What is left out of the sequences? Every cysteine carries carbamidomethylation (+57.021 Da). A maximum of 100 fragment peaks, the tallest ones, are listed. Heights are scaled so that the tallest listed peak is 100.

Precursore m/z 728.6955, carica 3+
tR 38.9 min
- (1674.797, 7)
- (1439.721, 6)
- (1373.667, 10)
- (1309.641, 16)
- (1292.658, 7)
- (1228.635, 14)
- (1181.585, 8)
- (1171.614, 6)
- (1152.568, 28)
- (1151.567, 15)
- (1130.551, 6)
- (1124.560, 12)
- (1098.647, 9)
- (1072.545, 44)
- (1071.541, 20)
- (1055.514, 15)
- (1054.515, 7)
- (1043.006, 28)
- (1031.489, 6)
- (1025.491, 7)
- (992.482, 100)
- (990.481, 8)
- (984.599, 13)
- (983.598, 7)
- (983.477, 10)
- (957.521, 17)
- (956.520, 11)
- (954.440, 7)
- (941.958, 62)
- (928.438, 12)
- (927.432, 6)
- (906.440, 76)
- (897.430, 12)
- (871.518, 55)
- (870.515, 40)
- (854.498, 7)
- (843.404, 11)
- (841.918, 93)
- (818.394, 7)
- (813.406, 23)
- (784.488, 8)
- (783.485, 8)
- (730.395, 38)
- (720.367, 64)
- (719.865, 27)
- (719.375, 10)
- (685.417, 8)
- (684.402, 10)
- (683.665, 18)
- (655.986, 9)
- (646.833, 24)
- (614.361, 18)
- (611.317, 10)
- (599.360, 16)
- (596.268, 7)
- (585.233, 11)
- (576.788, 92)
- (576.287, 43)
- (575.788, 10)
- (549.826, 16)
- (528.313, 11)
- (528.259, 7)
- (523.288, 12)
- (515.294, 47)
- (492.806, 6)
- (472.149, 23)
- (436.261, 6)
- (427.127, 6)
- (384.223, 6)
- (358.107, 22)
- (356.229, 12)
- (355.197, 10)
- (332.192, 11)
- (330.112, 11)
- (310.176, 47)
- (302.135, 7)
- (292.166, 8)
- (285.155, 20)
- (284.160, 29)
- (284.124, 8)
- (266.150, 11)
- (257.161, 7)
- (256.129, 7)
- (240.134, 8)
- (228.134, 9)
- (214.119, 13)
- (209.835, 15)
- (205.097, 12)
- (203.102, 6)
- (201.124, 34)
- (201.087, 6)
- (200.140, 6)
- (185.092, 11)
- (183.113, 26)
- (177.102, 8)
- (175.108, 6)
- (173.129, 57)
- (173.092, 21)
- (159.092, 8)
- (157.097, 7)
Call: VTTAEGWFAARPSGTENVYK, 99%
Modifications: none
Elemental formula: C98H146N26O31
Calculated monoisotopic mass: 2183.0647 Da
Matched intensity: 40%
Organism: Synechocystis sp.
Precursor neutral mass: 2183.065 Da
Matched peaks:
310.176 → y2
523.288 → y4
897.430 → y8
611.317 → y11^2
1292.658 → y12
646.833 → y12^2
1439.721 → y13
720.367 → y13^2
813.406 → y14^2
841.918 → y15^2
906.440 → y16^2
941.958 → y17^2
992.482 → y18^2
1043.006 → y19^2
201.124 → b2
292.166 → y2-18
983.477 → y18-18^2
183.113 → b2-18
284.160 → b3-18
355.197 → b4-18
173.129 → a2
284.124 → int. TAE-18
302.135 → int. TAE
159.092 → Imm-W
Probably co-isolated: AGVGVDNIDVPAATR/2 at m/z 727.88, with b3 228.134, b4 285.155, b5 384.223, y5 515.294, y6 614.361, y9 956.520, y10 1071.541

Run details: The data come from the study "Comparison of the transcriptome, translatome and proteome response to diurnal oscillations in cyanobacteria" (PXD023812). Species sampled: Synechocystis sp. PCC 6803 substr. GT-I. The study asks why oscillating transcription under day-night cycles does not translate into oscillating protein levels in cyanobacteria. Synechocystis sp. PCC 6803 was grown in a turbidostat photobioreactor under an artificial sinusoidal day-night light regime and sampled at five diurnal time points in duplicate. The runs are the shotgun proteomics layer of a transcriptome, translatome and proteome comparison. The sample: strain: PCC 6803 substrain GT-I; material: cells; medium: BG-11; setting: turbidostat photobioreactor, artificial day-night light regime, 7% CO2. Protein digestion was performed with trypsin. Fragmentation by HCD; spectra measured on Q Exactive HF.